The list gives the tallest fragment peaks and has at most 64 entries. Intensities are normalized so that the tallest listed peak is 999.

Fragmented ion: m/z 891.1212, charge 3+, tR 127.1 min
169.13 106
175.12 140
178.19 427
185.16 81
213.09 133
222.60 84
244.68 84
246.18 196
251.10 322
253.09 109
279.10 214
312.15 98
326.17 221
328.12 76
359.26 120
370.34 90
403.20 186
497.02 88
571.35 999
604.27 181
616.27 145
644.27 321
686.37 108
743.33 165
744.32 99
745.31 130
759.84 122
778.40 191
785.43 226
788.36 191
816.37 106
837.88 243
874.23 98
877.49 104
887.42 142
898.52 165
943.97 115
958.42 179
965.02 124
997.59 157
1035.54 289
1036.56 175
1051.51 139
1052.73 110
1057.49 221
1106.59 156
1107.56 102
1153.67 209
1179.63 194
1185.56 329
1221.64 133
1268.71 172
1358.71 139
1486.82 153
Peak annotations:
y(2): 246.18
y(3): 359.26
y(5): 571.35
y(6): 686.37
y(7): 785.43
y(8): 898.52
y(9): 997.59
y(11): 1153.67
y(14): 1486.82
y(18)^2: 965.02
b(2): 279.10
b(5): 644.27
b(6): 743.33
b(8): 958.42
b(9): 1057.49
b(10): 1185.56
b(13)^2: 759.84
b(14)^2: 788.36
b(15)^2: 837.88
b(16)^2: 887.42
b(17)^2: 943.97
a(2): 251.10
a(5): 616.27
DP internal: 213.09
DH internal: 253.09
VDP internal: 312.15
PDL internal: 326.17
Call: DYIDHVSQVQPVDGVVLVDPDLVK + a sodium ion in place of a proton (+21.982 Da) (site open), highly likely, 90%

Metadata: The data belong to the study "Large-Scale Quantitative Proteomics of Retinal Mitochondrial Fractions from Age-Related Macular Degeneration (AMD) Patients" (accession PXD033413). The biological material was derived from Homo sapiens. Conditions of this sample: material: retinal pigment epithelium, organelle-enriched fraction; clinical group: early AMD (Minnesota Grading System stage 2). Protein digestion was performed with trypsin. Source instrument: Orbitrap Fusion Lumos.